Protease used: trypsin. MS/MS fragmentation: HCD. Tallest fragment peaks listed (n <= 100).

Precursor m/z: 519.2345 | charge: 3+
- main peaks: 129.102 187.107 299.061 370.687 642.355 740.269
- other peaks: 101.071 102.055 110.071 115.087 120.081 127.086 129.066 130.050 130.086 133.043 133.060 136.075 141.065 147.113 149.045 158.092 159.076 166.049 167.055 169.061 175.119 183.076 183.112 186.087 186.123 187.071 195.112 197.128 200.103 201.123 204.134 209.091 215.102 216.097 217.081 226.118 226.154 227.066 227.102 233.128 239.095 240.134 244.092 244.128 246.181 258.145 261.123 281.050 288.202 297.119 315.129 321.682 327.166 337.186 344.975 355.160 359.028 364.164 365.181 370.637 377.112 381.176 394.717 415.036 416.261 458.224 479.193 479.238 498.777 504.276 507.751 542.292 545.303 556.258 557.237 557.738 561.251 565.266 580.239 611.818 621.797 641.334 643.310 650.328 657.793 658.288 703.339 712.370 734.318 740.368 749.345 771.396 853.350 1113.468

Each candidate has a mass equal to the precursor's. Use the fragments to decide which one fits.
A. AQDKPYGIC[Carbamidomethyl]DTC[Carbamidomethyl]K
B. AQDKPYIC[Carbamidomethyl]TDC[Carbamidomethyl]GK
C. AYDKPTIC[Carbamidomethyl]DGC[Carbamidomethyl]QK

(B)
Matched fragment ions of the b and y series: 7 for A, 13 for B and 2 for C.

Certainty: near certain, 99%
Peak assignments: 101.071 (Imm-Q), 129.102 (y1-18), 130.086 (y1-17), 133.043 (Imm-C(cam)), 136.075 (Imm-Y), 147.113 (y1), 183.076 (b2-17), 186.123 (y2-18), 187.107 (y2-17), 200.103 (b2), 204.134 (y2), 297.119 (b3-18), 315.129 (b3), 364.164 (y3), 370.637 (y6^2), 377.112 (int C[Carbamidomethyl]TD), 479.193 (y4), 557.237 (y9^2), 557.738 (y9^2+i), 580.239 (y5), 703.339 (b6), 734.318 (y12-17^2), 740.269 (y6), 853.350 (y7), 1113.468 (y9)